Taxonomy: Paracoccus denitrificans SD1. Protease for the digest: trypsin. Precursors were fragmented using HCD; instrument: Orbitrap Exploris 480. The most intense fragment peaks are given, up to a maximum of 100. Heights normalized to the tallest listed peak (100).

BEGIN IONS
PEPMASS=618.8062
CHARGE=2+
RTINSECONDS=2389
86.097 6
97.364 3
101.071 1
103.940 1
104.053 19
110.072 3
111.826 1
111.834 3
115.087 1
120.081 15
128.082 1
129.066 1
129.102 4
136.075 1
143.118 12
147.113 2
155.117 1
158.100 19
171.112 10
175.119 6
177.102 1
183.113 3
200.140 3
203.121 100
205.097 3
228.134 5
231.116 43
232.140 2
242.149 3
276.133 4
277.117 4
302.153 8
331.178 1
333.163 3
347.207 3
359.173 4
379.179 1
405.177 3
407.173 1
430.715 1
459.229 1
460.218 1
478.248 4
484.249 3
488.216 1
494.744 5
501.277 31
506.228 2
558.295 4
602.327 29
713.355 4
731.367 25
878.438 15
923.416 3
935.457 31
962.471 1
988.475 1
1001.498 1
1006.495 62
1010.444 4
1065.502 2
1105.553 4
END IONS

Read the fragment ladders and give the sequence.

The precursor m/z of 618.8062 at charge 2+ translates to a neutral mass of 1235.598 Da.

y ions read from the C-terminal end; the starting point is water plus a proton (19.018):
y1 175.119: +156.101 = R
y2 232.140: +57.021 = G
y 501.277: +269.137 = residues left unassigned
y 602.327: +101.050 = T
y 731.367: +129.040 = E
y 878.438: +147.071 = F
y 935.457: +57.019 = G
y 1006.495: +71.038 = A
y 1105.553: +99.058 = V
From the final y ion to the full peptide (MH+): 131.05 = M

b series | from N-terminus | start H+ (1.007):
b2 231.116: +230.109 = tentatively E + T, or M + V, order unknown
b3 302.153: +71.037 = A
b4 359.173: +57.020 = G

What the steps support is MVAGFET<269.137>GR; they leave the rest open.

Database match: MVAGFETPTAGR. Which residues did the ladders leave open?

PTA accounts for the 269.137 gap (calc. 269.138).
Its calculated mass is 1235.597 Da, and the precursor gives 1235.598.

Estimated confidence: high, 99%
Labelled peaks: 175.119 y1+ +R, 232.140 y2+ +G, 501.277 y5+ +PTA, 602.327 y6+ +T, 731.367 y7+ +E, 878.438 y8+ +F, 935.457 y9+ +G, 1006.495 y10+ +A, 1105.553 y11+ +V, 231.116 b2+ +MV, 302.153 b3+ +A, 359.173 b4+ +G, 484.249 y5-NH3+, 713.355 y7-H2O+, 430.715 y8-H2O++, 459.229 y9-H2O++, 988.475 y10-H2O+, 494.744 y10-H2O++, 203.121 a2+, 331.178 a4+, 101.071 internal-AG-CO, 129.066 internal-AG, 143.118 internal-VA-CO, 171.112 internal-VA, 177.102 internal-GF-CO, 205.097 internal-GF, 228.134 internal-VAG, 276.133 internal-AGF, 277.117 internal-FE, 405.177 internal-AGFE, 104.053 M immonium, 120.081 F immonium